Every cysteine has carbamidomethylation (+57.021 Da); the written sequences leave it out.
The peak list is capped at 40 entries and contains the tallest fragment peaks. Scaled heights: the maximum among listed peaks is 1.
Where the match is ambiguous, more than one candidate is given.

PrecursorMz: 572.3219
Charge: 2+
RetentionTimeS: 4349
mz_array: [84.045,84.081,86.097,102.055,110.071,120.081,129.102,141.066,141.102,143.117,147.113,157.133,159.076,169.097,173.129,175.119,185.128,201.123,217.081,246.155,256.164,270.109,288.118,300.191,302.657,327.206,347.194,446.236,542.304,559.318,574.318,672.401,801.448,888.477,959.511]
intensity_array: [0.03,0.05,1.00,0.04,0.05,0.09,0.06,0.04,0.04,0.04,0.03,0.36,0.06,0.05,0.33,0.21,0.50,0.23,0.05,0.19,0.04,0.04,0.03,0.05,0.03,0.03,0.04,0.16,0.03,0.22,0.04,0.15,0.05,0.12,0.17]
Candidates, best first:
* LAASEILAEAR - 99%
Modified residues: none
Calculated mass: 1142.6295 Da
Precursor mass error: -0.3 ppm
Neutral mass: 1142.629 Da
Order not fixed by the main ion series: L1-A2, A8-E9
Labelled peaks: 175.119 y(1), 246.155 y(2), 446.236 y(4), 559.318 y(5), 672.401 y(6), 801.448 y(7), 888.477 y(8), 959.511 y(9), 185.128 b(2), 256.164 b(3), 157.133 a(2), 141.066 internal AS-H2O, 159.076 internal AS, 217.081 internal SE, 270.109 internal ASE-H2O, 288.118 internal ASE, 84.045 immonium E-H2O, 86.097 immonium L/I, 102.055 immonium E

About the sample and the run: Derived from Microbacterium sp. LEw-1055. Experimental condition: strain: Viu22. Proteins were subjected to digestion with trypsin. MS/MS acquired on Q Exactive HF.